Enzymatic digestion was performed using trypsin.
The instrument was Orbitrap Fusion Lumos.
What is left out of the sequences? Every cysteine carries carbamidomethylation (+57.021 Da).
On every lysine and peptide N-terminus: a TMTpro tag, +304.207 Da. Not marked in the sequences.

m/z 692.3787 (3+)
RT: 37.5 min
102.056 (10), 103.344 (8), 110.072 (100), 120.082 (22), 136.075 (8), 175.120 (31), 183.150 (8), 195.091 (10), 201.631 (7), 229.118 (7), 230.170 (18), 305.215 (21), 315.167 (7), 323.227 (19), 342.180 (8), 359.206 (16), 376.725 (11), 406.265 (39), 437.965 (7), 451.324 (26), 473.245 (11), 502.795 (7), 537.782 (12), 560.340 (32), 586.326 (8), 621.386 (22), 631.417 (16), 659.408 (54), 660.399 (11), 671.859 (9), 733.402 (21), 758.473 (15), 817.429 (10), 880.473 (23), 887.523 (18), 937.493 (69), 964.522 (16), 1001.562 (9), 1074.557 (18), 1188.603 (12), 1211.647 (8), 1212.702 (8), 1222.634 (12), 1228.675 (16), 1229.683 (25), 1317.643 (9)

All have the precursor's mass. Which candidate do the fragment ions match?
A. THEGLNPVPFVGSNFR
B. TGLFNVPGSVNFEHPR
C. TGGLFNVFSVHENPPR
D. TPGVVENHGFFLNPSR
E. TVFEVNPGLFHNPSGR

Pick D, TPGVVENHGFFLNPSR. Tally of matched b and y ions: 2 for A, 2 for B, 2 for C, 18 for D and 2 for E.

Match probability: 90%
Peak annotations: 175.120 y1 | 359.206 y3 | 473.245 y4 | 586.326 y5 | 733.402 y6 | 880.473 y7 | 937.493 y8 | 1074.557 y9 | 537.782 y9²⁺ | 1188.603 y10 | 1317.643 y11 | 406.265 b1 | 560.340 b3 | 659.408 b4 | 758.473 b5 | 887.523 b6 | 1001.562 b7 | 671.859 b10²⁺ | 342.180 y3-NH3 | 631.417 a4 | 195.091 int HG | 229.118 int VE | 102.056 Imm-E | 110.072 Imm-H | 120.082 Imm-F | 305.215 tag ion